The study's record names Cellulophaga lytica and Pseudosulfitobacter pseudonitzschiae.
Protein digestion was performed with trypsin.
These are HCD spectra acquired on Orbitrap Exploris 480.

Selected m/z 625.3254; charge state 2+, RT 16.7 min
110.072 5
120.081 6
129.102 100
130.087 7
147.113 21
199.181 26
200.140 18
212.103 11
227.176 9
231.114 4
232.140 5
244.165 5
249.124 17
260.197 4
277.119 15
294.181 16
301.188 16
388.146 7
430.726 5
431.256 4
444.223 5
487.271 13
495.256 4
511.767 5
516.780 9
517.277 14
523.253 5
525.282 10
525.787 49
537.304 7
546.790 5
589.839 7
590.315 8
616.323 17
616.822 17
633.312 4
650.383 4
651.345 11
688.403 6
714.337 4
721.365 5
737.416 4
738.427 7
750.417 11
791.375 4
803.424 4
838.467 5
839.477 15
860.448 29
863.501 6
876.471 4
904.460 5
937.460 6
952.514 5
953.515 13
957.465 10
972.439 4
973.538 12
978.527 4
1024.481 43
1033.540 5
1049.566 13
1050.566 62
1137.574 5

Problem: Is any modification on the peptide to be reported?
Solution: None.

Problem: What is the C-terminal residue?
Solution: Lysine, K.

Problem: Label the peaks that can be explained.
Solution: 147.113 y1, 260.197 y2, 431.256 y4, 688.403 y6, 803.424 y7, 860.448 y8, 430.726 y8++, 973.538 y9, 487.271 y9++, 277.119 b2, 129.102 y1-H2O, 130.087 y1-NH3, 972.439 b9-H2O, 249.124 a2, 616.323 prec-H2O++, 120.081 immonium F, 616.822 prec-H2O++ iso1

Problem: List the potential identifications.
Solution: EFIGDEKGNLK
ID confidence: 99%
Probably mixed in: AKPNTSIYNIK, 2+, precursor 624.85. Ions: 200.140 b2, 537.304 y4, 650.383 y5, 737.416 y6, 838.467 y7, 952.514 y8, 1049.566 y9